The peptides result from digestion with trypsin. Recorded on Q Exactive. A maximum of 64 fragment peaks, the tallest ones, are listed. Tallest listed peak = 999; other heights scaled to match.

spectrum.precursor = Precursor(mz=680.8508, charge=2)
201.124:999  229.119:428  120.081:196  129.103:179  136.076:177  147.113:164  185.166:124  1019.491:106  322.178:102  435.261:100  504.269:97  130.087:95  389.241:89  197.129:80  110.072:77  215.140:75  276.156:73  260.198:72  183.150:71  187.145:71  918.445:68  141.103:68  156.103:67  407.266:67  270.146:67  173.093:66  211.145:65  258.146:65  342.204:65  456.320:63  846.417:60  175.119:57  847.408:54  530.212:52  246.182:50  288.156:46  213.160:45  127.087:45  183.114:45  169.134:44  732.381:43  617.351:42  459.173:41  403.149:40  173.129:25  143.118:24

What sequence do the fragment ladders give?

The 2+ precursor at m/z 680.8508 corresponds to a neutral mass of 1359.687 Da.

Series: y; read from: C-terminus; start: water plus a proton (19.018):
y1 147.113: +128.095 = K
y2 276.156: +129.043 = E
y3 389.241: +113.085 = L/I
y4 504.269: +115.028 = D
y5 617.351: +113.082 = L/I
y6 732.381: +115.030 = D
y7 847.408: +115.027 = a gap consistent with D
y8 918.445: +71.037 = A
y9 1019.491: +101.046 = T
MH+ - last y ion: 341.20 = a gap, left open

b ions in order from the N-terminus, measured from a proton (1.007):
b2 229.119: +228.112 = a gap (could be D + L/I, or E + V, or M + P, in either order)
b3 342.204: +113.085 = L/I

Putting the steps together: <gap 228.112>LTA<gap 115.027>DLDLEK. This is not a full sequence. Any L could be I.

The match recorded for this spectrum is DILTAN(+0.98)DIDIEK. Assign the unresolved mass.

The gap of 228.112 is DI, calculated 228.111.
The gap of 115.027 is N(+0.98), calculated 115.027.
The whole peptide comes to 1359.677 Da, against 1359.687 measured.

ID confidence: 0.99
Peak identities: a2+ 201.12, b2+ 229.12, y1-H2O+ 129.10, y1+ 147.11, y9+ 1019.49, y4+ 504.27, y1-NH3+ 130.09, y3+ 389.24, internal-LT-H2O 197.13, internal-LT 215.14, y2+ 276.16, internal-LT-CO 187.15, y8+ 918.45, internal-TA 173.09, y2-H2O+ 258.15, b3+ 342.20, y7+ 847.41, y6+ 732.38, y5+ 617.35, internal-N(+0.98)DID 459.17, internal-TAN(+0.98)D 403.15